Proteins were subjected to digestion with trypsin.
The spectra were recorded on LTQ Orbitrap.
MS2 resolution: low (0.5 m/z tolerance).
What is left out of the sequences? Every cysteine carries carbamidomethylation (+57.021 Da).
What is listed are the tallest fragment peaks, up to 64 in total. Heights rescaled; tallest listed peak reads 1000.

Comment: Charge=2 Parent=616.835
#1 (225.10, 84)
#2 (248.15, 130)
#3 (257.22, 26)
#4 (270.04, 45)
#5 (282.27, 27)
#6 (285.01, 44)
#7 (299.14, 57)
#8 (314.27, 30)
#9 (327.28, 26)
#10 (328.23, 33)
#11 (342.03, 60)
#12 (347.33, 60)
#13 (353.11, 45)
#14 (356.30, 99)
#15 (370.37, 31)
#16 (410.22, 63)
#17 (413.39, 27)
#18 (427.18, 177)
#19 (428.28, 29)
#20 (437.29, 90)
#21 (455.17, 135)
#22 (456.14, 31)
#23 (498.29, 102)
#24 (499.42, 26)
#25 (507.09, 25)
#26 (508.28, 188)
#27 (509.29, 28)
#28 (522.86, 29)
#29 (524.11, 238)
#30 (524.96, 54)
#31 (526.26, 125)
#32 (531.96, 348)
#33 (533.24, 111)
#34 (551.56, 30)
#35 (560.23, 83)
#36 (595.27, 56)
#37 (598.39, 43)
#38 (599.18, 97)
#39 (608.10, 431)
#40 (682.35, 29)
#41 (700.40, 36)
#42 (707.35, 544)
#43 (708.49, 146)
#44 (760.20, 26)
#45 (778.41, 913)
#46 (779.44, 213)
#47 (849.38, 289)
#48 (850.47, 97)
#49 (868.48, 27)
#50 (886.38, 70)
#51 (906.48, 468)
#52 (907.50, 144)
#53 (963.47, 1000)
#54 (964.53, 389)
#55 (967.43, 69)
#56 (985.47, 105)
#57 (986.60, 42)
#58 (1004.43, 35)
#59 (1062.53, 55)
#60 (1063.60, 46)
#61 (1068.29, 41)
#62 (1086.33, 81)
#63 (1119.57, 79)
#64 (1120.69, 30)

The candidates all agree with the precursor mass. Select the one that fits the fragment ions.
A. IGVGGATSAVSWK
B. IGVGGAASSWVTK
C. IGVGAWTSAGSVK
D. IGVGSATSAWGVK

B = IGVGGAASSWVTK.

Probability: 0.99
Identified fragments: 963.47 (y10), 778.41 (y7), 707.35 (y6), 906.48 (y9), 608.10 (parent-H2O 2+), 964.53 (y10 iso1), 531.96 (y11 2+), 849.38 (y8), 779.44 (y7 iso1), 508.28 (b7-H2O), 708.49 (y6 iso1), 907.50 (y9 iso1), 455.17 (b6), 248.15 (y2), 526.26 (b7), 533.24 (y4), 985.47 (b11), 498.29 (a7), 356.30 (a5), 850.47 (y8 iso1), 437.29 (b6-H2O), 560.23 (y12 2+), 1119.57 (y12), 886.38 (b10), 967.43 (b11-H2O), 347.33 (y3), 299.14 (a4), 595.27 (b8-H2O), 1062.53 (y11), 1063.60 (y11 iso1), 270.04 (b3), 986.60 (b11 iso1), 700.40 (b9), 456.14 (b6 iso1), 1120.69 (y12 iso1), 682.35 (b9-H2O), 509.29 (b7-H2O iso1), 868.48 (b10-H2O), 327.28 (b4)